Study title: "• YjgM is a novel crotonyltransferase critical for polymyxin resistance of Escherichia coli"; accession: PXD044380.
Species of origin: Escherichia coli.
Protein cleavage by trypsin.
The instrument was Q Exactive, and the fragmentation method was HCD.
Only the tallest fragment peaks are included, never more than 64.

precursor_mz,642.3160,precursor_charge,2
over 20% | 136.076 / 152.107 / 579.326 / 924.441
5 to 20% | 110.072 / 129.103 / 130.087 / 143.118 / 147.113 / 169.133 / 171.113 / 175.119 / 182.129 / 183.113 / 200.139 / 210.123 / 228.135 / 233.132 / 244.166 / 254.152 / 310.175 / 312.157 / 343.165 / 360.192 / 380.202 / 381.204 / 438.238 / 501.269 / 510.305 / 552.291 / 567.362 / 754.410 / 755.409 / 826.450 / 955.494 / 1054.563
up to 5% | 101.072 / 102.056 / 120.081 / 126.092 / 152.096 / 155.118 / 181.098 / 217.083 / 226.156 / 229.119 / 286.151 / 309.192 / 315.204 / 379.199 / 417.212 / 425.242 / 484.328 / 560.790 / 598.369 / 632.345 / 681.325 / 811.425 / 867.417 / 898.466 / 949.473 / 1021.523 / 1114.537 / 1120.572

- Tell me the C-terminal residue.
  Lysine [K].

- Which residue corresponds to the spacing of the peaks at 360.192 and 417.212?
  Subtraction gives 57.020, which matches the residue mass of glycine (G) (57.021).

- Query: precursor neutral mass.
  Applying (m/z − 1.00728) × 2 yields 1282.617 Da.

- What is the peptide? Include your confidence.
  {"YK(+68.03)GSVENGAYK": "90%"}

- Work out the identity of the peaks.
  102.056 = Imm-E | 129.103 = y1-H2O | 130.087 = y1-NH3 | 136.076 = Imm-Y | 147.113 = y1 | 310.175 = y2 | 343.165 = b2-NH3 | 360.192 = b2 | 417.212 = b3 | 438.238 = y4 | 560.790 = y10^2 | 681.325 = y6 | 867.417 = y8 | 924.441 = y9 | 1120.572 = y10